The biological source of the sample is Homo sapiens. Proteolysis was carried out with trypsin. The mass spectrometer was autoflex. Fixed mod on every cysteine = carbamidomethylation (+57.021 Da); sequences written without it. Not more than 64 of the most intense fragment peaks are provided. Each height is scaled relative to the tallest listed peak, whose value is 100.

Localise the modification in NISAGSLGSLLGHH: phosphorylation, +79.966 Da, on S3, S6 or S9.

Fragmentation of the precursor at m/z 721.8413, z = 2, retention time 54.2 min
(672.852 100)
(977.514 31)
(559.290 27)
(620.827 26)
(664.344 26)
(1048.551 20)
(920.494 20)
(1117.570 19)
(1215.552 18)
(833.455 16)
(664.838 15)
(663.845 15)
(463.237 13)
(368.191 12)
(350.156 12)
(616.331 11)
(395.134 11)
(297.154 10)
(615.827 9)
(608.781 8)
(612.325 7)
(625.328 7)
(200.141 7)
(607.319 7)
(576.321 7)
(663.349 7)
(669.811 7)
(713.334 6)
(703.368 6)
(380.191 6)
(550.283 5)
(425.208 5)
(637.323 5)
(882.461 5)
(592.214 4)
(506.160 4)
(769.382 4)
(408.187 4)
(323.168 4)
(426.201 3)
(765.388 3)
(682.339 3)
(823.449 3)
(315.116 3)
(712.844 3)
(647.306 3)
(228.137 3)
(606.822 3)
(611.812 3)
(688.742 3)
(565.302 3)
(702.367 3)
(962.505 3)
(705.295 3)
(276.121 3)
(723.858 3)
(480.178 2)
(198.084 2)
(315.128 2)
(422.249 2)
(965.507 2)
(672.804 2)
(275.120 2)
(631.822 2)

The position is S3, as in NIS[Phospho]AGSLGSLLGHH. Putting the modification on S3 matches y9 at 920.494, y10 at 977.514 and y11 at 1048.551; putting it on S6 does not. The evidence from y9 at 920.494, y10 at 977.514 and y11 at 1048.551 fits S3 and not S9.

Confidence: very strong
What each peak is: 350.156 y3 +GHH, 463.237 y4 +L, 576.321 y5 +L, 663.349 y6 +S, 833.455 y8 +LG, 920.494 y9 +S, 977.514 y10 +G, 1048.551 y11 +A, 1215.552 y12 +S[Phospho], 228.137 b2 +NI, 395.134 b3 +S[Phospho], 702.367 y7-H2O, 1117.570 y12-H3PO4, 559.290 y12-H3PO4^2, 615.827 y13-H3PO4^2, 297.154 b3-H3PO4, 368.191 b4-H3PO4, 425.208 b5-H3PO4, 506.160 b5-NH3, 592.214 b6-H2O, 625.328 b7-H3PO4, 705.295 b7-H2O, 682.339 b8-H3PO4, 769.382 b9-H3PO4, 882.461 b10-H3PO4, 200.141 a2, 672.852 precursor-H3PO4^2, 712.844 precursor-H2O^2, 713.334 precursor-NH3^2, 616.331 y13-H3PO4^2 iso1